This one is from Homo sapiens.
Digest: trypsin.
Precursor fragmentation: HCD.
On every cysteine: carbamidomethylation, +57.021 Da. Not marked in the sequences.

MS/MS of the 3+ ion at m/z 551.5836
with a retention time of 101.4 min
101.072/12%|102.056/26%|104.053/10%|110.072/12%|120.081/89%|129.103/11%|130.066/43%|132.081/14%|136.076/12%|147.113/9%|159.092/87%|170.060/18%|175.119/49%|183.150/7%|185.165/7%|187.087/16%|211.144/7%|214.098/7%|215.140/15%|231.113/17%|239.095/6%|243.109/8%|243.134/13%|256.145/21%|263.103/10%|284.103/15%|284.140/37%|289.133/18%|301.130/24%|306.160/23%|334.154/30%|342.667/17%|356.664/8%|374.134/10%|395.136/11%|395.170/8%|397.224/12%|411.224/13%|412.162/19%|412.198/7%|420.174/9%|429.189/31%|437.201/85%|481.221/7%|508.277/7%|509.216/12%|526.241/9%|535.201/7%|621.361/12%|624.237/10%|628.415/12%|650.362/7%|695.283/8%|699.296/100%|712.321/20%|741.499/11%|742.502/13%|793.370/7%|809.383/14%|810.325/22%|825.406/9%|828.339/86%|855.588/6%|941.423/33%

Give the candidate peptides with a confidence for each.
WNQPWLEFDMMR
Match probability: 0.99

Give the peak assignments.
| m/z | ion |
|---|---|
| 101.072 | imm(Q) |
| 102.056 | imm(E) |
| 104.053 | imm(M) |
| 120.081 | imm(F) |
| 159.092 | imm(W) |
| 175.119 | y1 |
| 215.140 | internal LE-CO |
| 243.109 | internal NQ |
| 243.134 | internal LE |
| 256.145 | internal PW-CO |
| 263.103 | internal FD |
| 284.103 | b2-NH3 |
| 284.140 | internal PW |
| 289.133 | y2-NH3 |
| 301.130 | b2 |
| 306.160 | y2 |
| 397.224 | internal PWL |
| 412.162 | b3-NH3 |
| 412.198 | internal QPW |
| 420.174 | y3-NH3 |
| 429.189 | b3 |
| 437.201 | y3 |
| 509.216 | b4-NH3 |
| 526.241 | b4 |
| 535.201 | y4-NH3 |
| 699.296 | y5 |
| 712.321 | b5 |
| 810.325 | y6-H2O |
| 825.406 | b6 |
| 828.339 | y6 |
| 941.423 | y7 |